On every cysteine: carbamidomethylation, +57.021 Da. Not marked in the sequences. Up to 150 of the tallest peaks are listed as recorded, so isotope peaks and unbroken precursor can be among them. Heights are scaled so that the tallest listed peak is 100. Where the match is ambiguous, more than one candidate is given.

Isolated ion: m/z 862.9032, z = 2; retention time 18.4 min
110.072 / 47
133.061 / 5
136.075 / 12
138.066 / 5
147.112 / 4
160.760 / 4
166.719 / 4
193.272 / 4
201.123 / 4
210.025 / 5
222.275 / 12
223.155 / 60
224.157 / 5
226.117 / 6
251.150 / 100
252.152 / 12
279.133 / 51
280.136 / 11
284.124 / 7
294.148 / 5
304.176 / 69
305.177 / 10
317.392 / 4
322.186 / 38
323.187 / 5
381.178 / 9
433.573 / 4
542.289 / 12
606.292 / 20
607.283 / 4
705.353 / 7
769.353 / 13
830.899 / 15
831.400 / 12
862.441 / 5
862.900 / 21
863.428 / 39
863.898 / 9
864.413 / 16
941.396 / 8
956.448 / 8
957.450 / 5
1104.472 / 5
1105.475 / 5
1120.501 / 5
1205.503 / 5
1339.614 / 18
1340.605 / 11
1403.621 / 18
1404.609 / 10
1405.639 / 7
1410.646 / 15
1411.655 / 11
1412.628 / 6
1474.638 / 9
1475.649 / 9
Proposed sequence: HLAPTTYGDYPQSM[Oxidation]K
P(correct): 0.99
PTMs: oxidation on M14 | Elemental formula: C76H113N19O25S | Calculated mass: 1723.7876 Da | Precursor error: +2.5 ppm | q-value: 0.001 | Precursor neutral mass: 1723.792 Da | Peptide ends: one end was not made by the enzyme | Residues the ladder does not order: H1-L2, P4-T5, G8-D9, P11-Q12
What each peak is:
* 110.072 = immonium H
* 136.075 = immonium Y
* 147.112 = y1
* 223.155 = a2
* 224.157 = a2 iso1
* 226.117 = internal PQ
* 251.150 = b2
* 252.152 = b2 iso1
* 294.148 = y2
* 304.176 = b3-H2O
* 305.177 = b3-H2O iso1
* 322.186 = b3
* 323.187 = b3 iso1
* 381.178 = y3
* 542.289 = y5-CH4SO
* 606.292 = y5
* 705.353 = y6-CH4SO
* 769.353 = y6
* 830.899 = precursor-CH4SO^2
* 831.400 = precursor-CH4SO^2 iso1
* 862.900 = precursor^2
* 941.396 = y8
* 956.448 = b9
* 957.450 = b9 iso1
* 1104.472 = y9
* 1105.475 = y9 iso1
* 1205.503 = y10
* 1339.614 = y12-CH4SO
* 1403.621 = y12
* 1410.646 = y13-CH4SO
* 1411.655 = y13-CH4SO iso1
* 1474.638 = y13
* 1475.649 = y13 iso1

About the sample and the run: Sample species: Arabidopsis thaliana. Sample details: material: anthers; time: flower stage 12-15; genotype: wild type; extract: anti-GFP immunoprecipitation. The proteins were cleaved with trypsin. The fragmentation method was HCD, and the measurements were made on LTQ.